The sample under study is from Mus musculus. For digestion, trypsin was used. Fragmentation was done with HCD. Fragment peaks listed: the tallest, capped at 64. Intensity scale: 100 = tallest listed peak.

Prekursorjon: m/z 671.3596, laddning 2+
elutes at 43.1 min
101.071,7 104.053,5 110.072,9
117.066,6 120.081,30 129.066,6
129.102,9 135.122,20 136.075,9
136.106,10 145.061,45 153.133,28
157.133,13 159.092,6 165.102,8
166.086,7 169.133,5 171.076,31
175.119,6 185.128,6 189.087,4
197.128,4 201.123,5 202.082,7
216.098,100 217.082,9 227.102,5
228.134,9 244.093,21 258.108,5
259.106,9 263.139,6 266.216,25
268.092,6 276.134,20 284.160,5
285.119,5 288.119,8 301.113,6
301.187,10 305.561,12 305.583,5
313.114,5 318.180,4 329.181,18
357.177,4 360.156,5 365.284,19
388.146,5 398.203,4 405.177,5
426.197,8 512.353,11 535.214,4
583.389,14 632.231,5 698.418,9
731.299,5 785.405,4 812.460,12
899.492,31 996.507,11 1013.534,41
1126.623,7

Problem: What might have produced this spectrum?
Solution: SGALNSNDAFVLK(+6)
Estimated confidence: 0.99

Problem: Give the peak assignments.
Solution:
- 216.098: b3
- 145.061: b2
- 1013.534: y9
- 899.492: y8
- 120.081: imm(F)
- 153.133: y1
- 266.216: y2
- 135.122: y1-H2O
- 365.284: y3
- 329.181: b4
- 583.389: y5
- 157.133: internal-AL-CO
- 812.460: y7
- 512.353: y4
- 996.507: y9-NH3
- 136.106: y1-NH3
- 301.187: a4
- 228.134: internal-LN
- 698.418: y6
- 426.197: b5-NH3
- 202.082: internal-NS
- 1126.623: y10
- 101.071: internal-GA-CO
- 301.113: internal-NDA
- 117.066: a2
- 185.128: internal-AL
- 129.066: internal-GA
- 388.146: internal-SNDA
- 318.180: internal-AFV

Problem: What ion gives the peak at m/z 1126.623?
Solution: The peak at m/z 1126.623 comes from y10, that is, the last 10 residues (LNSNDAFVLK), charge 1+.